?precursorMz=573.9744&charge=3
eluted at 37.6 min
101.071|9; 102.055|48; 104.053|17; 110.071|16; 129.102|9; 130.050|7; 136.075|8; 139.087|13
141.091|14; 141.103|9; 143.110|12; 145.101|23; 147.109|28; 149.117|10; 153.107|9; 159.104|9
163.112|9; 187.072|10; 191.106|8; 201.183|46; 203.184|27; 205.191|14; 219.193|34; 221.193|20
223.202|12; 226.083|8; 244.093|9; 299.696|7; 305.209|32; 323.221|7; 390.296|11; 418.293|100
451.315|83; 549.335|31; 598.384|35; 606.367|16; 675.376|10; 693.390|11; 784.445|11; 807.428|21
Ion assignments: y1 +K[iTRAQ8plex] 451.32, y2 +F 598.38, y2^2 299.70, y4 +GE 784.45, b1 +[iTRAQ8plex]-L 418.29, b2 +M 549.34, b3 +G 606.37, b4 +S 693.39, b5 +N 807.43, b4-18 675.38, a1 390.30, internal EG 187.07, internal NE-18 226.08, internal NE 244.09, E immonium 102.06, M immonium 104.05, cleaved tag 305.21
Top candidate: [iTRAQ8plex]-LMGSNEGEFK[iTRAQ8plex] (99%)
Modifications: an iTRAQ 8-plex tag on the N-terminus and an iTRAQ 8-plex tag on K10 | Monoisotopic mass: 1718.9123 Da | Bond coverage: 8 of 9 | Measured neutral mass: 1718.901 Da

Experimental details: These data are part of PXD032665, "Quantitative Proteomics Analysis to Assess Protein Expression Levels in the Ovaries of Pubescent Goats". Biological source: Capra hircus. Experimental condition: strain: Anhui white goat; material: ovary; itraq mix: prepubertal and pubertal ovaries. The protease used was trypsin. The mass spectrometer used for acquisition was Q Exactive HF.